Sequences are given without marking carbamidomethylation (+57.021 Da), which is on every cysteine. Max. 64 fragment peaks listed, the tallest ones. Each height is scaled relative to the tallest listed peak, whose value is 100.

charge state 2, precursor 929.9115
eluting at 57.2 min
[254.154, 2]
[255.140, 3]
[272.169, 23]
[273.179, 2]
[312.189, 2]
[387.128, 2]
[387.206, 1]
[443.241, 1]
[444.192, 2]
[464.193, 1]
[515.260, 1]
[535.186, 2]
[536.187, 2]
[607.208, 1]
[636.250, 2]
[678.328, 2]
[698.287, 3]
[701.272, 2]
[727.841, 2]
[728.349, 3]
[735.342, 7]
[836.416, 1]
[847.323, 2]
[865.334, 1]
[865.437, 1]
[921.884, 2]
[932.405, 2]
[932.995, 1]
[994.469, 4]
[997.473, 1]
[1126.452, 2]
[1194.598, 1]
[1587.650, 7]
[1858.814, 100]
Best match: MSADMESIMKGYQDPR (very high, 99%)
Formula: C76H123N21O27S3 | Precursor mass error: +1.3 ppm | Precursor neutral mass: 1857.808 Da
Interpreted peaks:
y2	272.169
y3	387.206
y4	515.260
y5	678.328
y6	735.342
y8	994.469
y10	1194.598
y12++	727.841
b5	536.187
b8	865.334
b14	1587.650
b4-H2O	387.128
b8-H2O	847.323
parent	1858.814
y12++ 13C	728.349

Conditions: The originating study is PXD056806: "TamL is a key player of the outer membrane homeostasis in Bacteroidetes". The biological source of the sample is Flavobacterium johnsoniae. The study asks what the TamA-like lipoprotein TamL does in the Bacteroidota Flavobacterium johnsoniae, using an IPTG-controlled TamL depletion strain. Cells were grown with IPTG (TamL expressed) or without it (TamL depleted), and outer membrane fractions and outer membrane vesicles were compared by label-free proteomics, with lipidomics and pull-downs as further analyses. The protease used was trypsin. Recorded on timsTOF Pro.